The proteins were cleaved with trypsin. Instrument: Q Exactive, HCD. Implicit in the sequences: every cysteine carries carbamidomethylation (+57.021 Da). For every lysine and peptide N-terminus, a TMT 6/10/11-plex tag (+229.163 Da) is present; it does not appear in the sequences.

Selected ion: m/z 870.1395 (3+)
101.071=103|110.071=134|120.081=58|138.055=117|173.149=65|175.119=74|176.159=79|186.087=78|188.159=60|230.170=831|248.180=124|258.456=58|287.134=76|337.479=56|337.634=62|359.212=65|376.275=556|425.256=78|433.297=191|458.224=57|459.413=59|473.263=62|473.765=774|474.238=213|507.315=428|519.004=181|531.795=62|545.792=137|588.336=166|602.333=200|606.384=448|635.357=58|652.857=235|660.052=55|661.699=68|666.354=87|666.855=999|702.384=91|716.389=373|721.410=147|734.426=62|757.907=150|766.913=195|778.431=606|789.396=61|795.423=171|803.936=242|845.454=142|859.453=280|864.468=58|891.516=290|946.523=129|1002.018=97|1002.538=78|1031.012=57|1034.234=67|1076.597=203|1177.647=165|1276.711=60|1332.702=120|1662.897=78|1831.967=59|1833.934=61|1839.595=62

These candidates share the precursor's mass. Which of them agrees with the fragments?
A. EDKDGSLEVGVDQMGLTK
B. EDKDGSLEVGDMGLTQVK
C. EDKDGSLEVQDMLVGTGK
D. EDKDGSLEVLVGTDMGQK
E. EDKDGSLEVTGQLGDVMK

EDKDGSLEVTGQLGDVMK, listed as E.

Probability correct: 0.99
Labelled peaks:
| m/z | ion |
|---|---|
| 666.855 | b8(2+) |
| 230.170 | whole tag |
| 473.765 | b4(2+) |
| 778.431 | y5 |
| 376.275 | y1 |
| 606.384 | y3 |
| 507.315 | y2 |
| 716.389 | b9(2+) |
| 891.516 | y6 |
| 859.453 | b12(2+) |
| 474.238 | b2 |
| 1076.597 | y8 |
| 602.333 | b7(2+) |
| 766.913 | b10(2+) |
| 795.423 | b11(2+) |
| 1177.647 | y9 |
| 757.907 | b10-H2O(2+) |
| 721.410 | y4 |
| 545.792 | b6(2+) |
| 946.523 | b4 |
| 1332.702 | b8 |
| 101.071 | imm. Q |
| 1002.018 | b15(2+) |
| 186.087 | internal-GQ |
| 1662.897 | y14 |
| 287.134 | internal-TGQ |
| 359.212 | b1 |
| 1276.711 | y10 |
| 864.468 | prec-NH3(3+) |